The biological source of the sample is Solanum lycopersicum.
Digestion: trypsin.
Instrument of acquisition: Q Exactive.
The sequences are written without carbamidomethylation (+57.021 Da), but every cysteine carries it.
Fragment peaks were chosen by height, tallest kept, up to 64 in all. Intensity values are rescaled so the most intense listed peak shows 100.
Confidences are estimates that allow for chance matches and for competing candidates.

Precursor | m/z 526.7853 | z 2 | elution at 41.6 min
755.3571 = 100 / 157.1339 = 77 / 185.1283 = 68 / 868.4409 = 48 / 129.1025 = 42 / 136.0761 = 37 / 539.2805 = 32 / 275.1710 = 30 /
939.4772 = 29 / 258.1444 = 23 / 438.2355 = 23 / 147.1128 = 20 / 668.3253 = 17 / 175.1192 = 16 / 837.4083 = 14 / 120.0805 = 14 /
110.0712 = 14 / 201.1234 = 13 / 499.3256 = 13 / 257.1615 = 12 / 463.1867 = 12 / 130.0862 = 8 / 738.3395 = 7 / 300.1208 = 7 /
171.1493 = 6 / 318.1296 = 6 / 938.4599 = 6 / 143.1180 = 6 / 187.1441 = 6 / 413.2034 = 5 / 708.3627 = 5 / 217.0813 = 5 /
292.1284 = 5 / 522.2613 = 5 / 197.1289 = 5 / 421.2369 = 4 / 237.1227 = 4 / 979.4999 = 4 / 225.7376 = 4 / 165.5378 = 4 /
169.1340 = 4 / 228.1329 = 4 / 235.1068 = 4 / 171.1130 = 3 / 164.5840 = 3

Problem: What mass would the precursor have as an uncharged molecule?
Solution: 1051.556 Da. Working: subtract the proton mass 1.00728 from the m/z, then multiply by 2.

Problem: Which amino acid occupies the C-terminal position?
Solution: The residue is lysine (K).

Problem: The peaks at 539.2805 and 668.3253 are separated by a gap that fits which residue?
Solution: For a gap of 129.0448, the match is glutamate (E), with residue mass 129.0426.

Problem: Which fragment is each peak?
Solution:
129.1025	y1-H2O+
130.0862	y1-NH3+
136.0761	immonium Y
147.1128	y1+
157.1339	a2+
185.1283	b2+
201.1234	internal-IS
217.0813	internal-SE
257.1615	y2-H2O+
258.1444	y2-NH3+
275.1710	y2+
292.1284	internal-YQ
300.1208	internal-SET-H2O
318.1296	internal-SET
438.2355	y3+
522.2613	y4-NH3+
539.2805	y4+
668.3253	y5+
755.3571	y6+
868.4409	y7+
939.4772	y8+

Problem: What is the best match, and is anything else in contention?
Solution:
1. LAISETYQK (99%)

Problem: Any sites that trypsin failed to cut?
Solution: There are none.

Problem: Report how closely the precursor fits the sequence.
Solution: From the calculated m/z, 526.7848, an error of +1.0 ppm follows.

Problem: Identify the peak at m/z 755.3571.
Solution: m/z 755.3571 is y6+: the last 6 residues (SETYQK), charge 1+.